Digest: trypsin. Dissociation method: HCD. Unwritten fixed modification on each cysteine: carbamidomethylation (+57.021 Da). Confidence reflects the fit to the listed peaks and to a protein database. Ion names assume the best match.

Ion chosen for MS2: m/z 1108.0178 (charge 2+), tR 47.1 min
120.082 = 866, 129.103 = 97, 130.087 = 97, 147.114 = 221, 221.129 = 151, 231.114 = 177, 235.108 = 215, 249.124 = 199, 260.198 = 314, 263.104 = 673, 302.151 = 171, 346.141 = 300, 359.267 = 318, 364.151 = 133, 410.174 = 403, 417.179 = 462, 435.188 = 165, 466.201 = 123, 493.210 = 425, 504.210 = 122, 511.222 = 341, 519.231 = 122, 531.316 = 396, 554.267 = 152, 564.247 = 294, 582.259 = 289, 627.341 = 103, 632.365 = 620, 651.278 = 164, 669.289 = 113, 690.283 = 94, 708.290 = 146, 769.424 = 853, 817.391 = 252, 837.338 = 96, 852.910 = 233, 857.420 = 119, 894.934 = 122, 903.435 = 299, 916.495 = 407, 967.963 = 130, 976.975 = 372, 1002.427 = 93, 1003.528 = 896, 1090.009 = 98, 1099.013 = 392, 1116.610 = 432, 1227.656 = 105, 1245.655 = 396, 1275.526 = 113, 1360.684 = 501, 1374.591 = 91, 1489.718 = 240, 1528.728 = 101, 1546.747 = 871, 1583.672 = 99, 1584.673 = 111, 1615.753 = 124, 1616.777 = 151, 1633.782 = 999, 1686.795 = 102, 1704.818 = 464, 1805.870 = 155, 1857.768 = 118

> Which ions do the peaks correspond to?
y1+ at 147.114, y2+ at 260.198, y3+ at 359.267, y5+ at 531.316, y6+ at 632.365, y7+ at 769.424, y8+ at 916.495, y9+ at 1003.528, y10+ at 1116.610, y11+ at 1245.655, y12+ at 1360.684, y13+ at 1489.718, y14+ at 1546.747, y15+ at 1633.782, y15++ at 817.391, y16+ at 1704.818, y16++ at 852.910, y17+ at 1805.870, y17++ at 903.435, y18++ at 976.975, b2+ at 263.104, b3+ at 410.174, b4+ at 511.222, b5+ at 582.259, b6+ at 669.289, b14+ at 1583.672, y1-H2O+ at 129.103, y1-NH3+ at 130.087, y14-H2O+ at 1528.728, y16-H2O+ at 1686.795, y18-H2O++ at 967.963, b4-H2O+ at 493.210, b5-H2O+ at 564.247, b6-H2O+ at 651.278, b8-H2O+ at 837.338, a2+ at 235.108, a5+ at 554.267, p-H2O++ at 1099.013, internal FT-CO at 221.129, internal FT-H2O at 231.114, internal FT at 249.124, internal DFT-H2O at 346.141, internal DFT at 364.151, internal DFTA at 435.188, F immonium at 120.082, b14+ M+1 at 1584.673

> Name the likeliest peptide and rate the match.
{"FDFTASGEDELSFHTGDVLK": "99%"}

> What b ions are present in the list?
b2, b3, b4, b5, b6 and b14.

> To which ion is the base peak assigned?
The ion y15+ gives the peak at m/z 1633.782; it corresponds to the last 15 residues (SGEDELSFHTGDVLK), charge 1+.